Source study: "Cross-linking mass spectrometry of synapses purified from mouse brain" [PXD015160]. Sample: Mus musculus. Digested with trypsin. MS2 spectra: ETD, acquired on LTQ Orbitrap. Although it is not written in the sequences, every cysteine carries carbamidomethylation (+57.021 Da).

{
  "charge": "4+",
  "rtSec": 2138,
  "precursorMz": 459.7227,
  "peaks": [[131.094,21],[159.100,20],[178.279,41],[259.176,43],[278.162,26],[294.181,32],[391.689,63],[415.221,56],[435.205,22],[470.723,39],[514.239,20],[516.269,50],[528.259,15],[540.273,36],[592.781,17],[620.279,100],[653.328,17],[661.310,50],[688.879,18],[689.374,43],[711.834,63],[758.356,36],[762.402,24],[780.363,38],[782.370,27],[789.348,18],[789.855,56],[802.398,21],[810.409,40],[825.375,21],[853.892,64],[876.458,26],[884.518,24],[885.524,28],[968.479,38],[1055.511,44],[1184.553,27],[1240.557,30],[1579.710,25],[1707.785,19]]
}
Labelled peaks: 294.18 y2; 131.09 z1; 278.16 z2; 415.22 z3; 516.27 z4; 653.33 z5; 782.37 z6; 391.69 z6++; 435.21 z7++; 470.72 z8++; 514.24 z9++; 620.28 z11++; 789.86 z14++; 825.38 z15++; 259.18 c3; 810.41 c8; 968.48 c10; 1055.51 c11; 1184.55 c12; 661.31 c13++; 711.83 c14++; 780.36 c15++; 853.89 c16++; 1240.56 z11+H; 1579.71 z14+H
First choice: IGAQPNDPSASEHTHFK
Certainty: secure, 99%
PTMs: none
Precursor error: +1.0 ppm
Intensity explained: 72%
Neutral mass: 1834.862 Da